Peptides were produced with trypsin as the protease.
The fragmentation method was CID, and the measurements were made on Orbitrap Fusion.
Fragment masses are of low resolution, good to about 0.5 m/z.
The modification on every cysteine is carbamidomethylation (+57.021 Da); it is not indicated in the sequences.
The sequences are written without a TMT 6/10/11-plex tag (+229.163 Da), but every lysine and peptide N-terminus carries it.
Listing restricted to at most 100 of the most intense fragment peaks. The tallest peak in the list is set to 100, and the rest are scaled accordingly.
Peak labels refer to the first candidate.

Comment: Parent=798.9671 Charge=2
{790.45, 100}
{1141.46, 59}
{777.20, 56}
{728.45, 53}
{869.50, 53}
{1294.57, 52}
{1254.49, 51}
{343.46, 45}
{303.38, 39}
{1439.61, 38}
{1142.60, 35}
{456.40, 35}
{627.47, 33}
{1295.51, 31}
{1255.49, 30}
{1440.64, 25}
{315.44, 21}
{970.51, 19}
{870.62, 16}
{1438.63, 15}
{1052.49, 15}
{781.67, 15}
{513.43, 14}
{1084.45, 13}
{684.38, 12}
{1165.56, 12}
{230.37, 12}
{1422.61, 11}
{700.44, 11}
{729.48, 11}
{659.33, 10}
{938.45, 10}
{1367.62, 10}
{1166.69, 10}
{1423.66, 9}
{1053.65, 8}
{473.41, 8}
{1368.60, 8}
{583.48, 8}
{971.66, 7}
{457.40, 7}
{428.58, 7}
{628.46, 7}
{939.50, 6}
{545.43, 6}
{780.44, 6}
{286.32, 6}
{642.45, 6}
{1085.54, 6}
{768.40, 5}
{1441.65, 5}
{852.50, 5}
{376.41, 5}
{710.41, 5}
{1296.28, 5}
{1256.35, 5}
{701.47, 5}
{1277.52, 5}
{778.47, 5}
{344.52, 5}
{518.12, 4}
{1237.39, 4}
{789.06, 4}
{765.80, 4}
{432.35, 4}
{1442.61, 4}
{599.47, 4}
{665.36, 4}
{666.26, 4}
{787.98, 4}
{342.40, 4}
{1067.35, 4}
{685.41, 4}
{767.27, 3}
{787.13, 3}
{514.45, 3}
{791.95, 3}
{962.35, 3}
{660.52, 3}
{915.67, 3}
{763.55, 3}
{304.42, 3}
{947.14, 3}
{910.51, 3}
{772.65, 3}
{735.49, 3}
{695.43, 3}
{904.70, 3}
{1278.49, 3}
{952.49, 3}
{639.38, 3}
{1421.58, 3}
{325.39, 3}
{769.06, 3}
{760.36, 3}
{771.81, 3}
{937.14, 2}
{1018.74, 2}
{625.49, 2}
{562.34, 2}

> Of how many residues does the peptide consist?
Residues: 12.

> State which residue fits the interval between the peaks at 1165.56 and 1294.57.
For a gap of 129.01, the match is glutamate (E), with residue mass 129.04.

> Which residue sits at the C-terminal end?
It is arginine (R).

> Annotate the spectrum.
303.38 y2 +QR, 432.35 y3 +E, 545.43 y4 +L, 659.33 y5 +N, 869.50 y7 +PL, 970.51 y8 +T, 1084.45 y9 +N, 1141.46 y10 +G, 1254.49 y11 +L, 343.46 b1 +L, 456.40 b2 +L, 513.43 b3 +G, 627.47 b4 +N, 728.45 b5 +T, 938.45 b7 +PL, 1052.49 b8 +N, 1165.56 b9 +L, 1294.57 b10 +E, 1422.61 b11 +Q, 852.50 y7-NH3, 952.49 y8-H2O, 710.41 b5-H2O, 315.44 a1, 599.47 a4, 700.44 a5, 790.45 precursor-H2O 2+, 457.40 b2 13C, 514.45 b3 13C, 628.46 b4 13C, 660.52 y5 13C, 729.48 b5 13C, 870.62 y7 13C, 939.50 b7 13C, 971.66 y8 13C, 1053.65 b8 13C, 1085.54 y9 13C, 1142.60 y10 13C, 1166.69 b9 13C, 1255.49 y11 13C, 1295.51 b10 13C, 1423.66 b11 13C

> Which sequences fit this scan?
LLGNTPLNLEQR (confidence 0.99)

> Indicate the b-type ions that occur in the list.
b1, b2, b3, b4, b5, b7, b8, b9, b10 and b11.

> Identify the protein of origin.
Adhesion G protein-coupled receptor E5 (Adgre5, Q9Z0M6), residues 411 to 422.

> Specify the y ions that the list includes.
y2, y3, y4, y5, y7, y8, y9, y10 and y11.

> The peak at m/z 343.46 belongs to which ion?
mz=343.46; ion=b1; description=the first residue (L), charge 1+